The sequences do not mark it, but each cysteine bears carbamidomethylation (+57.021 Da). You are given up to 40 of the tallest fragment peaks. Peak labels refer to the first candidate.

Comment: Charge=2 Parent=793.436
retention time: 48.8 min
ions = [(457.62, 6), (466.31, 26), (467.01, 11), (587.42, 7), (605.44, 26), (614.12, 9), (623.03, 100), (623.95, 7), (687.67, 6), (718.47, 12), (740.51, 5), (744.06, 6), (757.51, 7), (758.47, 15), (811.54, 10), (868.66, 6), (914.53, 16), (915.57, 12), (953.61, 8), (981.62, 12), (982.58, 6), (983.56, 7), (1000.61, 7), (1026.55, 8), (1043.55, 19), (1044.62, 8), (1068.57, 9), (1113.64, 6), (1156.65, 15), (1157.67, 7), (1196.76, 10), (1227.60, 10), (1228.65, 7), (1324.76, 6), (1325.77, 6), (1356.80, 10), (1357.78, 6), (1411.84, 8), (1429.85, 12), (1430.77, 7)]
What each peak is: y11^2+ = 623.03, y8^2+ = 466.31, y5 = 605.44, y9-NH3 = 1043.55, y8-NH3 = 914.53, y7-NH3 = 758.47, y10-NH3 = 1156.65, b9 = 981.62, y6 = 718.47, b7 = 811.54, b11 = 1196.76, y12-NH3 = 1356.80, y11-H2O^2+ = 614.12, b10 = 1068.57, a9 = 953.61, y9-NH3 isotope = 1044.62, b13 = 1411.84, y7-H2O = 757.51, y10-NH3 isotope = 1157.67, b9 isotope = 982.58, b8 = 868.66, y12-NH3 isotope = 1357.78, y12^2+ = 687.67, b12 = 1324.76, b12 isotope = 1325.77, y13^2+ = 744.06
Likeliest peptide: VLEALERGLSQQSR (almost certain)
Mods: none | Share of listed intensity explained: 77% | Cleavages seen: 11 of 13 | Protein's organism: Gallus gallus | Order not fixed by the main ion series: A4-E6

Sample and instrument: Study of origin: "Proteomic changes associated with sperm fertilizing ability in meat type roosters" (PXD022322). Material from Gallus gallus was analysed. Sperm protein content of fertile (fertility above 70%) and subfertile (below 40%) meat-type roosters was compared by label-free GeLC-MS/MS. The aim was to find proteins linked to sperm fertilizing ability. Recorded for this sample: material: spermatozoa. Digestion of the proteins employed trypsin. Spectra from LTQ Orbitrap Velos. Fragment m/z values are accurate only to about 0.5.